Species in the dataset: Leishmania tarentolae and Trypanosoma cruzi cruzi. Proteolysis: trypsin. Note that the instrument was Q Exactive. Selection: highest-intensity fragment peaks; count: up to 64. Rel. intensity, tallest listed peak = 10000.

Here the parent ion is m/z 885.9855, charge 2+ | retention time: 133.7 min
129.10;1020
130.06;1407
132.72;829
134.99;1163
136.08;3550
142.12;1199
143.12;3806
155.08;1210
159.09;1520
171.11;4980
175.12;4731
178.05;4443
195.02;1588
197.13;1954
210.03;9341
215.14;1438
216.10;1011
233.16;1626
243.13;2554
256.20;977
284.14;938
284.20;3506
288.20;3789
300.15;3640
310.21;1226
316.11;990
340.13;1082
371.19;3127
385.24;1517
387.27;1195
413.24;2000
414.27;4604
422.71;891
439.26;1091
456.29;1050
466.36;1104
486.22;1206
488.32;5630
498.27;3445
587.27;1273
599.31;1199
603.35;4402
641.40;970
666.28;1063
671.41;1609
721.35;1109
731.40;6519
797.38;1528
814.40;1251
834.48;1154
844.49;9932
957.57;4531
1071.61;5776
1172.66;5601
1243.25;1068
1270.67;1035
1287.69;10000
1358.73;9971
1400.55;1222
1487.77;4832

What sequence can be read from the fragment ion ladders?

The neutral mass of the precursor (m/z 885.9855, 2+) is 1769.956 Da.

Reading from the C-terminal end, the y series starts at water plus a proton (19.018):
y1 175.12: +156.10 = R
y2 288.20: +113.08 = L/I
y3 387.27: +99.07 = V
y4 488.32: +101.05 = T
y5 603.35: +115.03 = D
y6 731.40: +128.05 = Q
y7 844.49: +113.09 = L/I
y8 957.57: +113.08 = L/I
y9 1071.61: +114.04 = N
y10 1172.66: +101.05 = T
y11 1287.69: +115.03 = D
y12 1358.73: +71.04 = A
y13 1487.77: +129.04 = E
What is left from the last y ion to MH+: 283.19 = a gap, left open

b series, reading in from the N-terminus, initial value a proton (1.007):
b2 171.11: +170.10 = possibly A + V, or G + L/I
b3 284.20: +113.09 = L/I
b4 413.24: +129.04 = E
b ion 814.40: +401.16 = a gap, left open

Sequence with mass gaps: {170.10}LEADTNLLQDTVLR. I and L are not distinguished.

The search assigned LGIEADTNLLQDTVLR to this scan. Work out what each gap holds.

LG accounts for the 170.10 gap (calc. 170.106).
Its calculated mass is 1769.952 Da, and the precursor gives 1769.956.

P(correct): 99%
Peak assignments: 143.12: a2, 171.11: b2, 175.12: y1, 215.14: int IE-CO, 216.10: int TN, 243.13: int IE, 256.20: a3, 284.20: b3, 288.20: y2, 300.15: int GIE, 316.11: int EAD, 371.19: int GIEA, 385.24: a4, 387.27: y3, 413.24: b4, 488.32: y4, 603.35: y5, 731.40: y6, 797.38: b8-NH3, 814.40: b8, 844.49: y7, 957.57: y8, 1071.61: y9, 1172.66: y10, 1270.67: y11-NH3, 1287.69: y11, 1358.73: y12, 1487.77: y13